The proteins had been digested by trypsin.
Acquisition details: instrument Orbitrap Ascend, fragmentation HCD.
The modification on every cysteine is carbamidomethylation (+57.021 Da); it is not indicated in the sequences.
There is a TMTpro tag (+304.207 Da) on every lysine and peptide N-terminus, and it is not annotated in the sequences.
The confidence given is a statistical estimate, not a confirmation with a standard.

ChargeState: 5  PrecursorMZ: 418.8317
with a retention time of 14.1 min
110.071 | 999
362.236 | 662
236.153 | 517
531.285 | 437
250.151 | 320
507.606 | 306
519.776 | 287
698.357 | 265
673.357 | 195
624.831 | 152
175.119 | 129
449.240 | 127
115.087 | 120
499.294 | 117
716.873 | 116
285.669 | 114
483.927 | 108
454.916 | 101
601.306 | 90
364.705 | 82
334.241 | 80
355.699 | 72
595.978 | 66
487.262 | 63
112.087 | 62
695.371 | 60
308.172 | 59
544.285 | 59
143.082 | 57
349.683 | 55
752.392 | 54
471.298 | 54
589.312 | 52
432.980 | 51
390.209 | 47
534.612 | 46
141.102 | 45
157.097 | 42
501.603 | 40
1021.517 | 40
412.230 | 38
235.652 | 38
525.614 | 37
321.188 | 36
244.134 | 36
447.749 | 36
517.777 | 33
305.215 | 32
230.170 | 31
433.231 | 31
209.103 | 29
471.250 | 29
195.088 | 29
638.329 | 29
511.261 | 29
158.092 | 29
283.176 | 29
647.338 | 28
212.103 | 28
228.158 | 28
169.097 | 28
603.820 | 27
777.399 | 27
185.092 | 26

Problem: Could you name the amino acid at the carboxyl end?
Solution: Arginine, written R.

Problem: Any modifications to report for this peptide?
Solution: No reportable modification.

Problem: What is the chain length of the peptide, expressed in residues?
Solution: It contains 18 residues.

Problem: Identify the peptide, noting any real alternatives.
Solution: GHAASPARPSRPGGPQSR
Estimated confidence: confident, 99%

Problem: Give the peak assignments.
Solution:
  110.071 imm(H)
  362.236 b1
  531.285 y16+++
  250.151 b2++
  507.606 y15+++
  519.776 y10++
  698.357 y7
  673.357 y13-NH3++
  624.831 y12-NH3++
  175.119 y1
  115.087 internal AA-CO
  499.294 b2
  716.873 y14-NH3++
  285.669 b3++
  483.927 y14+++
  454.916 y13+++
  601.306 y6
  364.705 b5++
  334.241 a1
  355.699 b5-H2O++
  487.262 y4
  112.087 imm(R-NH3)
  544.285 y5
  143.082 internal AA
  349.683 y7++
  752.392 y15-NH3++
  471.298 a2
  589.312 y11-NH3++
  390.209 y3
  141.102 internal PA-CO
  157.097 internal SP-CO
  1021.517 y10-NH3
  412.230 internal SPAR
  321.188 b4++
  244.134 y4++
  305.215 intact tag
  209.103 internal HA
  471.250 y9++
  511.261 y10-NH3++
  158.092 y1-NH3
  212.103 internal PGG
  169.097 internal PA
  185.092 internal SP